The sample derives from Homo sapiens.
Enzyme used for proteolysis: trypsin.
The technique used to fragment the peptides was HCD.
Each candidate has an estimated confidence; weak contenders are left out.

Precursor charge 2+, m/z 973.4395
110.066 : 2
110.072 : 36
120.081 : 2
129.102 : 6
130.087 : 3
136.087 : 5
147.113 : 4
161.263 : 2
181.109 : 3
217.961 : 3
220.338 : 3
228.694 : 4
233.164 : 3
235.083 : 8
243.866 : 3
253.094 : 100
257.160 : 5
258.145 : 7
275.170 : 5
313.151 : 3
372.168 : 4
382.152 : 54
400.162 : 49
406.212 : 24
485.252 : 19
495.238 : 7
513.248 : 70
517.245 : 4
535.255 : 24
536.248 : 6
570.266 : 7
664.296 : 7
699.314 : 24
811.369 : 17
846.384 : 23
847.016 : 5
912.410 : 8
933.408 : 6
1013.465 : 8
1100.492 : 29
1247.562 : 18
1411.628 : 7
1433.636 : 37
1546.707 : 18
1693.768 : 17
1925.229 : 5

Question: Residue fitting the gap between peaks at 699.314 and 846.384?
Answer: Gap: 147.070 | Match: phenylalanine (F) | Residue mass: 147.068

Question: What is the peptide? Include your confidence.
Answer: {"HDFIGEFSTTFEEMQK": 0.99}

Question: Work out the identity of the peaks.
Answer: 147.113 (y1) | 275.170 (y2) | 406.212 (y3) | 535.255 (y4) | 664.296 (y5) | 811.369 (y6) | 912.410 (y7) | 1013.465 (y8) | 1100.492 (y9) | 1247.562 (y10) | 1433.636 (y12) | 1546.707 (y13) | 1693.768 (y14) | 253.094 (b2) | 400.162 (b3) | 513.248 (b4) | 570.266 (b5) | 699.314 (b6) | 846.384 (b7) | 933.408 (b8) | 1411.628 (b12) | 129.102 (y1-H2O) | 130.087 (y1-NH3) | 257.160 (y2-H2O) | 258.145 (y2-NH3) | 517.245 (y4-H2O) | 235.083 (b2-H2O) | 382.152 (b3-H2O) | 495.238 (b4-H2O) | 372.168 (a3) | 485.252 (a4) | 110.072 (imm H) | 120.081 (imm F)

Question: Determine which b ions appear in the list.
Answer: b2, b3, b4, b5, b6, b7, b8 and b12.

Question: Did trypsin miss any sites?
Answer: No.

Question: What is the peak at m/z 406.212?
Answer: m/z 406.212, ion y3, the last 3 residues (MQK), charge 1+.

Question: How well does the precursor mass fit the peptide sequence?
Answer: m/z calculated: 973.4355. Resulting error: +4.1 ppm.